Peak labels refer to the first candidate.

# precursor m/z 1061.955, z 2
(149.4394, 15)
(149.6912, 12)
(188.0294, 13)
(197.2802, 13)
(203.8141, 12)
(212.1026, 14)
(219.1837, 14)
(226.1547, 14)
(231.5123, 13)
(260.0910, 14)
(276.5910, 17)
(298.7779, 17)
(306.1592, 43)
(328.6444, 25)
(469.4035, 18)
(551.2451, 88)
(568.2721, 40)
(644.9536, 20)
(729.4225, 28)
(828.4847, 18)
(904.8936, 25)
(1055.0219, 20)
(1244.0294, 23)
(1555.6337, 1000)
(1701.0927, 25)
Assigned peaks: y2 (306.1592), y15 (1555.6337), y18++ (904.8936), b6 (568.2721), b6-NH3 (551.2451), int. NP (212.1026)
ID: EANPGVPPATMSGSMMGSDMR
Est. probability: 60%

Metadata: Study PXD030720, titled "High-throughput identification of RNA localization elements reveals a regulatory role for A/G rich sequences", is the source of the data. The sample was taken from Mus musculus. Desthiobiotinylated in vitro transcribed RNA probes on streptavidin beads incubated with differentiated CAD or N2a cell lysate; eluates TCA-precipitated, microwave-assisted trypsin digestion; nanoAcquity UPLC with Q Exactive, HCD; MaxQuant label-free. Experimental condition: material: RNA pull-down eluate from differentiated neuronal cell lysate; extract: desthiobiotinylated RNA affinity purification. The protein sample was treated with trypsin for digestion. Spectra from Q Exactive HF. Fragment peaks have been charge-reduced to 1+ wherever their charge could be determined.